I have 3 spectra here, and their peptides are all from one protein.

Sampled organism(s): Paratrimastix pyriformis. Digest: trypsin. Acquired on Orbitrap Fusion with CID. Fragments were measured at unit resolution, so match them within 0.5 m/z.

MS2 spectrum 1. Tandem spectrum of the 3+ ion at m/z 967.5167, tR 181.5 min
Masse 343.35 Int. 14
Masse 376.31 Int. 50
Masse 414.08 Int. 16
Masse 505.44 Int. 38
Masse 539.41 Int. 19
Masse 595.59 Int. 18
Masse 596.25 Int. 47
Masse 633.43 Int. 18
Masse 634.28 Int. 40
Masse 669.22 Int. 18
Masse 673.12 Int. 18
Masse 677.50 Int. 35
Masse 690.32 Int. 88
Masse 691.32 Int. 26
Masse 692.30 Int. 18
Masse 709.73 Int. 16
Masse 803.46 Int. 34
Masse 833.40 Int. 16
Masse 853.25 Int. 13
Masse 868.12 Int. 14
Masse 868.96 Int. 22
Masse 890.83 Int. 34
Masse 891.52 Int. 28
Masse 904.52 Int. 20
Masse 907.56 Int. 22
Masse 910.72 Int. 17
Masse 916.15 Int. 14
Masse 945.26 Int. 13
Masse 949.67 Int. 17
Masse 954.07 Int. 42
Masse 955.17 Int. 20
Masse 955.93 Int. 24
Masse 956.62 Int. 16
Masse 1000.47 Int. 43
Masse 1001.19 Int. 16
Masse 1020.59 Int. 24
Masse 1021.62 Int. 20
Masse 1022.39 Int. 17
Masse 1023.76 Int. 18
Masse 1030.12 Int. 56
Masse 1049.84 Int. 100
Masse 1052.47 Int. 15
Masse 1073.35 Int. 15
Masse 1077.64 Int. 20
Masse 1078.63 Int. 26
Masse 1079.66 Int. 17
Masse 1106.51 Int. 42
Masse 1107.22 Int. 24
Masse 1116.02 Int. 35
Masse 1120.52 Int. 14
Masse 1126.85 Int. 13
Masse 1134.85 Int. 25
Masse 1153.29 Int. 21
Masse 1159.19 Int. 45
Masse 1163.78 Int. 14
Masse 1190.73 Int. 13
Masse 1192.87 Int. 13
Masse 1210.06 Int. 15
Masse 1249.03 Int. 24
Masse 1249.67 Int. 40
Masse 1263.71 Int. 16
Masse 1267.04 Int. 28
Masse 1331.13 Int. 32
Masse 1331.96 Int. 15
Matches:
1) (+229.16)-ETMSTQLGPMLTNFFAVLGQEK(+229.16) - 99%
Peak labels: [(376.31, "y1"), (505.44, "y2"), (633.43, "y3"), (690.32, "y4"), (691.32, "y4 isotope"), (803.46, "y5"), (890.83, "b14++"), (907.56, "b6"), (956.62, "y7-NH3"), (1000.47, "b16++"), (1020.59, "b7"), (1049.84, "b17++"), (1077.64, "b8"), (1106.51, "b18++"), (1120.52, "y8"), (1134.85, "b19++")]

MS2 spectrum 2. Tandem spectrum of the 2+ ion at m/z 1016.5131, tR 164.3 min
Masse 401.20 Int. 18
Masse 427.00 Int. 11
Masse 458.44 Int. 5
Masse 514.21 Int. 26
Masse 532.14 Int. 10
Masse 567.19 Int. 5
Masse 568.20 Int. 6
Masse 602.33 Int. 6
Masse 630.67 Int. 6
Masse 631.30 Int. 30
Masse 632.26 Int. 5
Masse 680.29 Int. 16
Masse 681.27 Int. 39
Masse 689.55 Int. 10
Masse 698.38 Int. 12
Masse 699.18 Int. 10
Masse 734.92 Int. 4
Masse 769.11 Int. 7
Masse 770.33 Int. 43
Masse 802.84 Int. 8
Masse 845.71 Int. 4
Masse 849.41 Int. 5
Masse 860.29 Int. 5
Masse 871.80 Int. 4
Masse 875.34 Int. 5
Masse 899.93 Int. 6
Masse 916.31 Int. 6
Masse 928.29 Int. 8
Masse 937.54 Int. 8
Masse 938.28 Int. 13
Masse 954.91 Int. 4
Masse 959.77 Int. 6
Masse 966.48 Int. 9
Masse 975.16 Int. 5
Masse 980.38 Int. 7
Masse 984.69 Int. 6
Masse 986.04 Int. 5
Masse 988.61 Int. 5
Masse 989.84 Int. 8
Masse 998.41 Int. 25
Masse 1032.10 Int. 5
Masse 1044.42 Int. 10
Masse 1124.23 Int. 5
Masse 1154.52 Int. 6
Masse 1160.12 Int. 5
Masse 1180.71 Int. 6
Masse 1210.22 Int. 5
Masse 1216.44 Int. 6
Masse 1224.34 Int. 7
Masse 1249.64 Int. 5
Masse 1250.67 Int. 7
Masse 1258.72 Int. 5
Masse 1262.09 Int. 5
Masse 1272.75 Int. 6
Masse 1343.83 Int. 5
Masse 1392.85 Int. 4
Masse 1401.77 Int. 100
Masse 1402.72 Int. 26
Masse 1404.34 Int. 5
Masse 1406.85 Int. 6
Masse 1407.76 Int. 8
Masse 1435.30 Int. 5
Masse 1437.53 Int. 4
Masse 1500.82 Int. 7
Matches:
1) (+42.01)-M(+15.99)QTLVPFLQNLSSGDPAR - 99%
Peak labels: [(401.20, "b3-H2O"), (458.44, "y4"), (514.21, "b4-H2O"), (532.14, "b4"), (602.33, "y6"), (631.30, "b5"), (632.26, "b5 isotope"), (689.55, "y7"), (875.34, "b7"), (988.61, "b8"), (1044.42, "y10"), (1343.83, "b11"), (1401.77, "y13"), (1402.72, "y13 isotope")]

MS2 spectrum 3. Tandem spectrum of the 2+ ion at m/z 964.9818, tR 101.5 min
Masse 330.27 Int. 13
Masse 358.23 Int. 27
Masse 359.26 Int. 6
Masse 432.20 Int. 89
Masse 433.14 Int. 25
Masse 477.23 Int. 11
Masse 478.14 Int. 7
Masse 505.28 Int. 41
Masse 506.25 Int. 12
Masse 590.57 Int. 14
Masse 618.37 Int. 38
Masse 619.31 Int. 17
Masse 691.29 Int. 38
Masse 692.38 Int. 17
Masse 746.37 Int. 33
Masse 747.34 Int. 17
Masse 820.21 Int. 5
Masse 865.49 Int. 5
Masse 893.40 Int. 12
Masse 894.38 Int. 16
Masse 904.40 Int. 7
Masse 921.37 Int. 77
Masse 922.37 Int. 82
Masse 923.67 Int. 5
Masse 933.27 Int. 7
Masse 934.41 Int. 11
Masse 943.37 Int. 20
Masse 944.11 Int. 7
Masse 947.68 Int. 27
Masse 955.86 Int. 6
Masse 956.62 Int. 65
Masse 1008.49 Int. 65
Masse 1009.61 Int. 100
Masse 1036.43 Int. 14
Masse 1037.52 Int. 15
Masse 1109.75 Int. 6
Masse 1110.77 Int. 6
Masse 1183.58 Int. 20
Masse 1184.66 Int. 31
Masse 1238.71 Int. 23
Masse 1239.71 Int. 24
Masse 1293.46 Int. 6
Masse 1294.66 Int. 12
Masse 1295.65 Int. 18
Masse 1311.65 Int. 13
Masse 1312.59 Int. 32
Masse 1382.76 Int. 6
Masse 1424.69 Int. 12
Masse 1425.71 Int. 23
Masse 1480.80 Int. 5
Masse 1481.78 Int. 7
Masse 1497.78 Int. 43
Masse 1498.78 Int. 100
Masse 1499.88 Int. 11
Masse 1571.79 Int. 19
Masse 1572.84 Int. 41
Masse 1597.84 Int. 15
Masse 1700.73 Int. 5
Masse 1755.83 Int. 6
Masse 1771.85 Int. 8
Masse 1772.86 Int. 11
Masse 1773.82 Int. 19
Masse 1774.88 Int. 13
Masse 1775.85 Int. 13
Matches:
1) (+229.16)-QFIQFDTEGSDVGTR - 99%
Peak labels: [(330.27, "a1"), (358.23, "b1"), (359.26, "b1 isotope"), (432.20, "y4"), (433.14, "y4 isotope"), (477.23, "a2"), (505.28, "b2"), (506.25, "b2 isotope"), (618.37, "b3"), (619.31, "b3 isotope"), (691.29, "y7"), (692.38, "y7 isotope"), (746.37, "b4"), (747.34, "b4 isotope"), (865.49, "a5"), (893.40, "b5"), (904.40, "y9-NH3"), (921.37, "y9"), (955.86, "p-H2O++"), (1008.49, "b6"), (1036.43, "y10"), (1109.75, "b7"), (1183.58, "y11"), (1238.71, "b8"), (1293.46, "y12-H2O"), (1295.65, "b9"), (1311.65, "y12"), (1382.76, "b10"), (1424.69, "y13"), (1480.80, "b11-NH3"), (1497.78, "b11"), (1571.79, "y14")]

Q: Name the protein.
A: Importin alpha re-exporter (PAPYR_7911, A0ABQ8UGG4).

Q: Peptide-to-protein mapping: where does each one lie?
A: MQTLVPFLQNLSSGDPAR (1-18), QFIQFDTEGSDVGTR (371-385), ETMSTQLGPMLTNFFAVLGQEK (549-570).

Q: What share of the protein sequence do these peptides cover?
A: That is 55 of 1063 residues, so 5%.